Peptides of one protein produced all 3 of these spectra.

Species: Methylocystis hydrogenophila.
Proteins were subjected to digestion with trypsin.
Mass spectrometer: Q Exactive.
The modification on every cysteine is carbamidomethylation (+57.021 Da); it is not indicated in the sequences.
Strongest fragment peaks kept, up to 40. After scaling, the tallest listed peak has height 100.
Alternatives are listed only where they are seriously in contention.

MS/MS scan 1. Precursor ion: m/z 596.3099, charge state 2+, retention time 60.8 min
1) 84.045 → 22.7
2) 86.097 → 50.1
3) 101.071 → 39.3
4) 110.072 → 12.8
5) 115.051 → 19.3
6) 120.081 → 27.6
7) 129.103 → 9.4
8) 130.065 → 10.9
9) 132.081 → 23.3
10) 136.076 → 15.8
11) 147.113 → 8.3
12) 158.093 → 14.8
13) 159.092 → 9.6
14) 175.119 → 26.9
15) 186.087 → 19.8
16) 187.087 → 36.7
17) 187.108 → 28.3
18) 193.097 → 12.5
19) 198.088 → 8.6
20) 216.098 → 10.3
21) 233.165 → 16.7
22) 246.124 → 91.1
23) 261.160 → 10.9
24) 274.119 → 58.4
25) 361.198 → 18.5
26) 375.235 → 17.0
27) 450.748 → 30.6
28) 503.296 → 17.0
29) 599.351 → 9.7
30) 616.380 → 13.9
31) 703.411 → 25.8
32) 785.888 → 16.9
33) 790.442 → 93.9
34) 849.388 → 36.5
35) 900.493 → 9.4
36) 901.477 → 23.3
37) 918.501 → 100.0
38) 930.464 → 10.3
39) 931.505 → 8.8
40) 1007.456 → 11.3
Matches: {"SWQSSLQSIR": "very high, 99%"}
Peak assignments:
84.045 → imm(Q-NH3)
86.097 → imm(L/I)
101.071 → imm(Q)
158.093 → y1-NH3+
159.092 → imm(W)
175.119 → y1+
198.088 → int QS-H2O
216.098 → int QS
246.124 → a2+
274.119 → b2+
375.235 → y3+
450.748 → y8-H2O++
503.296 → y4+
599.351 → y5-NH3+
616.380 → y5+
703.411 → y6+
790.442 → y7+
900.493 → y8-H2O+
901.477 → y8-NH3+
918.501 → y8+

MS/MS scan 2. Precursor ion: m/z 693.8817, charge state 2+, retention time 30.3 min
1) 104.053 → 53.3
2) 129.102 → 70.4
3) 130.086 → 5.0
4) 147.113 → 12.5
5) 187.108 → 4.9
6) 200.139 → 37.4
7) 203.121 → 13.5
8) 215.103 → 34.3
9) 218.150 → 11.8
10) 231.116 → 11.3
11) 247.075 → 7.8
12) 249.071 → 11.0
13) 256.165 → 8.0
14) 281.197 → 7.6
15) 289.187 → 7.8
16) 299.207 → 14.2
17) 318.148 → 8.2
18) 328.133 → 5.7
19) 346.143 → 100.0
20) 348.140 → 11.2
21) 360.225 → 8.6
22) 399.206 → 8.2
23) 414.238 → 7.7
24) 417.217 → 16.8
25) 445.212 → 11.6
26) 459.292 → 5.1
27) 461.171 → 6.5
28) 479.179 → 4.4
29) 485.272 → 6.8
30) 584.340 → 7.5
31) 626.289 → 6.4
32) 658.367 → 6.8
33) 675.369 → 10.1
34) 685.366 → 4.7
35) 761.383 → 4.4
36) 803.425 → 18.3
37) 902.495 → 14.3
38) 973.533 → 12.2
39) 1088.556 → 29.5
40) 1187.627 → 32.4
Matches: {"AKVDAVQSEVAAAK": "very high, 99%"}
Peak assignments:
129.102 → y1-H2O+
130.086 → y1-NH3+
147.113 → y1+
200.139 → b2+
218.150 → y2+
281.197 → b3-H2O+
289.187 → y3+
299.207 → b3+
360.225 → y4+
414.238 → b4+
459.292 → y5+
485.272 → b5+
584.340 → b6+
658.367 → y13++
675.369 → y7+
685.366 → p-NH3++
803.425 → y8+
902.495 → y9+
973.533 → y10+
1088.556 → y11+
1187.627 → y12+

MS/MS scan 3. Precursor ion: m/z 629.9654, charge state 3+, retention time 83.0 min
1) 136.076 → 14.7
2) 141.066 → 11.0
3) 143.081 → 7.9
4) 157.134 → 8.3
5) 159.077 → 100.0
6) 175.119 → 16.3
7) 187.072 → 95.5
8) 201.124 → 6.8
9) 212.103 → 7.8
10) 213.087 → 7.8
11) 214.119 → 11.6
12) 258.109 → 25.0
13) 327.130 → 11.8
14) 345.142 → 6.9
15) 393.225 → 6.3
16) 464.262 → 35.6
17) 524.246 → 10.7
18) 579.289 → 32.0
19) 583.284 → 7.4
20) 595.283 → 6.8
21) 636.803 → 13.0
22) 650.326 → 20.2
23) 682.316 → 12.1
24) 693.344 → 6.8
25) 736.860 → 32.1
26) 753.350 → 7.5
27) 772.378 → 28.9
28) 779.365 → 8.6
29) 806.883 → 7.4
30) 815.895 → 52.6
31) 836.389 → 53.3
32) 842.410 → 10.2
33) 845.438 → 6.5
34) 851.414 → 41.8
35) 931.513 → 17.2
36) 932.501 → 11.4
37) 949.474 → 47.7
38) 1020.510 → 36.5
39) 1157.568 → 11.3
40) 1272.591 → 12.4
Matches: {"DAASASIDHALGEADAAFR": "very high, 99%"}
Peak assignments:
143.081 → int AA
159.077 → a2+
175.119 → y1+
187.072 → b2+
201.124 → int SI
258.109 → b3+
327.130 → b4-H2O+
345.142 → b4+
393.225 → y3+
464.262 → y4+
579.289 → y5+
636.803 → y12++
650.326 → y6+
693.344 → y13++
736.860 → y14++
772.378 → y15++
779.365 → y7+
806.883 → y16-H2O++
815.895 → y16++
836.389 → y8+
842.410 → y17-H2O++
851.414 → y17++
949.474 → y9+
1020.510 → y10+
1157.568 → y11+
1272.591 → y12+

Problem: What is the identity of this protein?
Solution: Uncharacterized protein (EHO51_17780, A0A3G8M8U9, Methylocystis rosea).

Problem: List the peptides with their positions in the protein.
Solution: AKVDAVQSEVAAAK (56-69), SWQSSLQSIR (118-127), DAASASIDHALGEADAAFR (128-146).

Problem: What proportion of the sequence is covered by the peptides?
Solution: 22% (43 of 199 residues).